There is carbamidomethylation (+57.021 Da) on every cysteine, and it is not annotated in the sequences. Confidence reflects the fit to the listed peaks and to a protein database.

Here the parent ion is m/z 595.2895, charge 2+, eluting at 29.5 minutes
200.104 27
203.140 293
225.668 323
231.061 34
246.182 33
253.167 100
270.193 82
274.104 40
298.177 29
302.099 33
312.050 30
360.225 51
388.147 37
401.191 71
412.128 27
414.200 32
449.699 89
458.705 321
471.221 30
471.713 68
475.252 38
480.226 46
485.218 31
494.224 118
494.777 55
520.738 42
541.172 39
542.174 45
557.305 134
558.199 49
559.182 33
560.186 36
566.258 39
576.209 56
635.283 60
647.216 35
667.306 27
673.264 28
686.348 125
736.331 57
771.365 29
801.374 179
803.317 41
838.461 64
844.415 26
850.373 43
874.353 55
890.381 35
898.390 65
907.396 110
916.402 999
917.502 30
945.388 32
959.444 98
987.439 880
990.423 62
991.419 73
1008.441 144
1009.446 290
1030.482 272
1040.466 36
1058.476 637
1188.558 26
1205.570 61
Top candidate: IRTGEEDDAAI (99%)
Mods: none
Error: +1.8 ppm
Cleavages seen: 7 of 10
Neutral mass: 1188.564 Da
Order taken from the database: I1-R2, T3-E5
Marked peaks:
- y2, 203.140
- b2, 270.193
- b5, 557.305
- b6, 686.348
- b7, 801.374
- b7++, 401.191
- b8, 916.402
- b8++, 458.705
- b9, 987.439
- b9++, 494.224
- b10, 1058.476
- b2-NH3, 253.167
- b8-H2O, 898.390
- b8-H2O++, 449.699
- b9-H2O++, 485.218
- b10-H2O, 1040.466
- b10-H2O++, 520.738
- a9, 959.444
- a10, 1030.482
- int(DD), 231.061
- int(DDA), 302.099

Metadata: Protease for the digest: trypsin. Measured on Orbitrap Exploris 480 (HCD).